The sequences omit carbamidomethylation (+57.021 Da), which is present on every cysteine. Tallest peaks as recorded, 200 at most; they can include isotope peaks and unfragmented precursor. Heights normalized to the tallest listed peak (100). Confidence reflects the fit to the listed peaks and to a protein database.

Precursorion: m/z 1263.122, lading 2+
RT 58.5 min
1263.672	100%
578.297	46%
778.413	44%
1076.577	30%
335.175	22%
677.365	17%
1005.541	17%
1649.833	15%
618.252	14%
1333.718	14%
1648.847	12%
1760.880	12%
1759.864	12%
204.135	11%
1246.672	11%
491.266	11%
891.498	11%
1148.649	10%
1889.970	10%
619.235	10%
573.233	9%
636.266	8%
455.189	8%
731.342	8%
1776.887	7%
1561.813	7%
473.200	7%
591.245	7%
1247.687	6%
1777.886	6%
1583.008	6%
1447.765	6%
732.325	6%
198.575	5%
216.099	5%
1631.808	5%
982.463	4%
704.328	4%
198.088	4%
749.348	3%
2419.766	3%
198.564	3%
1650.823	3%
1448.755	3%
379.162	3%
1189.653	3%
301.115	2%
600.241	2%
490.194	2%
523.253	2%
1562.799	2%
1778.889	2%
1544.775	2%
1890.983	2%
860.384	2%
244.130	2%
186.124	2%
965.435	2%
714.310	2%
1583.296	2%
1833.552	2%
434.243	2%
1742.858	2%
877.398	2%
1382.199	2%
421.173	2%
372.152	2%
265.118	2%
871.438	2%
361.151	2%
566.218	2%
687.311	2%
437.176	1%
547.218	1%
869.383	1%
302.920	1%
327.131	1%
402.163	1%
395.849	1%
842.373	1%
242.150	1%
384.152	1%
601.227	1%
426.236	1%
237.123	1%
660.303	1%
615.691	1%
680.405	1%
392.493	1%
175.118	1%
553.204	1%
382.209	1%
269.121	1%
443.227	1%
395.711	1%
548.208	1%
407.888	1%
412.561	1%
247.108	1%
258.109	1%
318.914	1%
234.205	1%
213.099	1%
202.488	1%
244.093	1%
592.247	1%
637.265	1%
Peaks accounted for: y2-H2O 186.124 | internal-NT-H2O 198.088 | y2 204.135 | internal-NT 216.099 | internal-TY-CO 237.123 | internal-IQ 242.150 | internal-EN 244.093 | internal-VSG 244.130 | internal-TY-H2O 247.108 | b3 258.109 | internal-TY 265.118 | internal-GEN 301.115 | y3 335.175 | internal-NTY-H2O 361.151 | b4 372.152 | internal-NTY 379.162 | internal-GENT 402.163 | y4 434.243 | internal-IQSN 443.227 | b5-H2O 455.189 | b5 473.200 | y5 491.266 | y6 578.297 | b6-H2O 618.252 | b6-NH3 619.235 | b6 636.266 | b6 13C 637.265 | y7 677.365 | b7-H2O 731.342 | b7-NH3 732.325 | b7 749.348 | y8 778.413 | b8-NH3 860.384 | b8 877.398 | y9 891.498 | y10 1005.541 | y11 1076.577 | y12 1189.653 | y14 1333.718 | y15 1447.765 | y16-NH3 1544.775 | y16 1561.813 | y17-NH3 1631.808 | y17 1648.847 | y18-NH3 1759.864 | y18-NH3 13C 1760.880 | y18 1776.887 | y18 13C 1777.886 | y18 13C2 1778.889 | y19 1889.970 | y19 13C 1890.983
Candidates:
* AGENTYIQSNNSGIANITVSGVMGK [99%]
Modifications: none
Molecular formula: C105H173N31O39S
Explained intensity: 62%
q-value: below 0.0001

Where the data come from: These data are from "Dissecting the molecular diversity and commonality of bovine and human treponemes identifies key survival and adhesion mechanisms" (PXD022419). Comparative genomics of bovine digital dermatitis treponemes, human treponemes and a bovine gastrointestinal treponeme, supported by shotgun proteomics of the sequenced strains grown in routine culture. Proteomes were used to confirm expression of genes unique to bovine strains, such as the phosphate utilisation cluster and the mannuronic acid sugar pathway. Sample details: organism: Treponema phagedenis; material: cell pellet. Digestion of the proteins employed trypsin. Note that the instrument was Q Exactive.